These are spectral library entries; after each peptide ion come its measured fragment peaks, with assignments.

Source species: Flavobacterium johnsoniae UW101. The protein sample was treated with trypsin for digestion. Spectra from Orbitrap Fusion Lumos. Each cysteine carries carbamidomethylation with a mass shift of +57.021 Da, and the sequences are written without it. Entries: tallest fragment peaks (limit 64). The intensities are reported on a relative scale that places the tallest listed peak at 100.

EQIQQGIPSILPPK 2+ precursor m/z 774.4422
136.075  4
147.076  5
147.113  5 y1+
167.081  3 internal PS-H2O
179.760  3
181.826  3
185.092  4 internal PS
197.128  3
201.123  4 internal SI
211.144  3 internal IP
212.102  5
223.379  3
225.122  3
225.363  2
226.155  4 y2-H2O+
227.701  3
229.117  3
239.209  3
240.098  26 b2-H2O+
241.082  5 b2-NH3+
242.150  15 internal QI
243.133  3
244.165  16 y2+
257.124  4 internal QQ
258.108  34 b2+
264.896  2
267.000  3
273.632  3
297.118  3
298.176  4 internal IPS
299.172  5 internal QGI
314.146  4 internal QQG
323.208  5 y3-H2O+
325.187  7
341.218  100 y3+
353.182  12 b3-H2O+
370.209  3 internal QIQ
371.193  3 b3+
382.208  5
386.167  3
409.218  3
410.203  5
411.260  6 internal IPSI
427.230  8 internal IQQG
442.765  3
454.303  11 y4+
458.987  3
481.241  6 b4-H2O+
508.242  3
508.318  3
640.109  3
666.320  11 b6-H2O+
709.424  3
717.531  3
751.471  43 y7+
837.482  5
865.728  3
921.576  25 y9+
1032.609  7 y10-NH3+
1039.464  3
1049.638  10 y10+
1160.664  9 y11-NH3+
1177.691  9 y11+
1291.767  4
Reliability: 0.99

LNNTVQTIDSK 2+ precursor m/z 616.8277
129.102  19 y1-H2O+
147.113  15 y1+
175.119  8
183.113  54 internal TV-H2O
200.139  18 a2+
201.123  56 internal TV
203.066  12 internal DS
211.108  53 b2-NH3+
216.098  18 internal NT
216.134  8 y2-H2O+
228.134  83 b2+
229.093  13 internal NN
229.118  10 internal ID
230.114  7 internal QT
234.145  73 y2+
246.157  8
297.156  10
311.172  7
312.130  11
325.151  9 b3-NH3+
331.162  8 y3-H2O+
332.109  7
342.177  14 b3+
349.172  62 y3+
360.199  15
380.194  7
381.176  8
394.173  9
408.188  14
411.198  8
425.214  8 b4-H2O+
426.197  8 b4-NH3+
431.236  34
443.226  12 b4+
458.224  12 internal QTID
462.256  21 y4+
480.246  14
489.241  7
524.281  7 b5-H2O+
526.264  6
544.321  24
563.304  65 y5+
599.805  12
672.378  22
673.355  24 y6-H2O+
674.337  61 y6-NH3+
691.362  80 y6+
742.385  11
790.430  100 y7+
801.421  19
846.393  8
873.468  12 y8-H2O+
891.477  58 y8+
905.448  13
916.450  18
971.479  6
987.504  11 y9-H2O+
988.497  22 y9-NH3+
1003.480  63
1005.518  96 y9+
1085.521  7
1102.537  15 y10-NH3+
1119.563  22 y10+
1130.534  15
Reliability: 0.99

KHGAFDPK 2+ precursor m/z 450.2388
101.107  4 a1+
110.067  1
110.071  13 Imm-H
116.070  2
129.102  30 y1-H2O+
130.086  5 y1-NH3+
147.112  18 y1+
195.087  6 internal HG
209.128  2
226.154  17 y2-H2O+
227.138  1 y2-NH3+
231.123  24
244.165  100 y2+
248.113  3
248.150  3 b2-H2O+
249.134  4 b2-NH3+
263.102  2 internal FD
266.124  4 internal HGA
266.160  11 b2+
288.144  1
294.119  1
323.182  2 b3+
349.196  1
381.186  2
391.159  2 internal GAFD
394.217  3 b4+
413.191  2 internal HGAF
430.219  1
510.207  3
528.218  38
538.202  7
541.286  2 b5+
551.759  1
552.217  1
621.276  5
622.267  2
628.318  3 a6+
634.317  7 y6+
638.300  4 b6-H2O+
639.290  2 b6-NH3+
656.312  23 b6+
734.396  1
771.374  3 y7+
842.203  1
Reliability: 0.99